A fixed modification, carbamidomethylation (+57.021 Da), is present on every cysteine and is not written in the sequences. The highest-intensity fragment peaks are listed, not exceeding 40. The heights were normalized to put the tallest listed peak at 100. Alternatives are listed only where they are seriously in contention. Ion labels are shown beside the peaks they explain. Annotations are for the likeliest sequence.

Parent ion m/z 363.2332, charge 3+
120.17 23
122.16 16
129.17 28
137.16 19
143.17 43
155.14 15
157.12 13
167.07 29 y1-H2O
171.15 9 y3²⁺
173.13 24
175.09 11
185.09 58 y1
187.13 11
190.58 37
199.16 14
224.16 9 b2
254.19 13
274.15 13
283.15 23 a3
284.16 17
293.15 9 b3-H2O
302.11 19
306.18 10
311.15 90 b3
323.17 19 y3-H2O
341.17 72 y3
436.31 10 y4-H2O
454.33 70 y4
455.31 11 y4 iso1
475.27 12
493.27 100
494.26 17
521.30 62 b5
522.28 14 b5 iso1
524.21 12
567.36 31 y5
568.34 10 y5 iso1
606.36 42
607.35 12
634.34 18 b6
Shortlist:
  R[+10.0083]GSPLLIGVR[+10.0083] | very strong
Mods: a heavy SILAC label on R1 and a heavy SILAC label on R10; Formula: C35[13C]12H86N8[15N]8O12; Precursor error: +0.1 ppm; Precursor neutral mass: 1086.678 Da; Stretches of unproven order: R1-G2, P4-L5, G8-V9

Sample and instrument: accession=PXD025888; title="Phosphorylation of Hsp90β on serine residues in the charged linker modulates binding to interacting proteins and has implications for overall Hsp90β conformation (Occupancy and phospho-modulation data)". Sample organism: Homo sapiens. Tandem mass spectra were obtained on Orbitrap Fusion. Low-resolution MS/MS; allow 0.5 m/z on fragment masses.